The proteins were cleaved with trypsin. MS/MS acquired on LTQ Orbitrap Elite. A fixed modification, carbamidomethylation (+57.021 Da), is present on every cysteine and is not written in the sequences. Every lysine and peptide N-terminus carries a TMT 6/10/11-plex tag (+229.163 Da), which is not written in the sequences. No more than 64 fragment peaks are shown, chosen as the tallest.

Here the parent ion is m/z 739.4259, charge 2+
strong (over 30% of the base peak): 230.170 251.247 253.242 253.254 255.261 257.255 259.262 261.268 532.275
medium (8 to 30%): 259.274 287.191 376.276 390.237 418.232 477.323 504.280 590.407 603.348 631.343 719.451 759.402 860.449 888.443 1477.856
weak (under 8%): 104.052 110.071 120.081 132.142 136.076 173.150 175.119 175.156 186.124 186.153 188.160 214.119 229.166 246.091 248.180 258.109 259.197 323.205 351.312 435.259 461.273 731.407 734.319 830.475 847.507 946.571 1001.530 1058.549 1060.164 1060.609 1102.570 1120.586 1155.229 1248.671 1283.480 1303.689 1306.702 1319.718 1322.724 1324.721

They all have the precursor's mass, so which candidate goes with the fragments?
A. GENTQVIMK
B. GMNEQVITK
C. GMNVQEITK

GMNVQEITK, listed as C. Matched b and y ion counts: 3 for A, 11 for B and 15 for C.

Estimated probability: 0.99
Fragment annotation: Imm-M 104.05, tag ion 230.17, a1 259.20, b1 287.19, y1 376.28, a2 390.24, b2 418.23, y2 477.32, a3 504.28, b3 532.28, y3 590.41, a4 603.35, b4 631.34, y4 719.45, a5 731.41, b5 759.40, y5-NH3 830.48, y5 847.51, a6 860.45, b6 888.44, y6 946.57, b7 1001.53, y7 1060.61, b8 1102.57